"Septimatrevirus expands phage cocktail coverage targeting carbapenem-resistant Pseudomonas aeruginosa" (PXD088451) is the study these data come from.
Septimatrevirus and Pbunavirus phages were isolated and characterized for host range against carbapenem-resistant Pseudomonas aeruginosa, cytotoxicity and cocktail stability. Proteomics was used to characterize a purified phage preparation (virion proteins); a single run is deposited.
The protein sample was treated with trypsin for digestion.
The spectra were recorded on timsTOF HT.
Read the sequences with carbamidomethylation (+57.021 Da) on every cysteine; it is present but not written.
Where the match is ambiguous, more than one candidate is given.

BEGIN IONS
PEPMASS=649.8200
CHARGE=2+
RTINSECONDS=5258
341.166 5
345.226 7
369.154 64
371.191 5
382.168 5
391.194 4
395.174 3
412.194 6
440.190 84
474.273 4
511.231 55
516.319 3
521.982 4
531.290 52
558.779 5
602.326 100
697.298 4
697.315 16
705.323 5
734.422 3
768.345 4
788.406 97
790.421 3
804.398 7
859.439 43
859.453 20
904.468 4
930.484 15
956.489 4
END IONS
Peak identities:
341.166 a3
345.226 y3
369.154 b3
371.191 internal AGEI
440.190 b4
474.273 y4
511.231 b5
531.290 y5
558.779 y10^2
602.326 y6
697.315 b6
768.345 b7
788.406 y7
859.439 y8
930.484 y9
Best match: [-17.0265]-QAWAAWAGEIGR 99%
Formula: C60H83N17O16; Calculated mass: 1297.6204 Da; Precursor mass error: +3.9 ppm; Intensity explained: 88%; Cleavages seen: 8 of 11; Protein match: Internal (Core) protein (A0A6M4B765); Protein positions: 413-424; Order not fixed by the main ion series: Q1-A2, I10-R12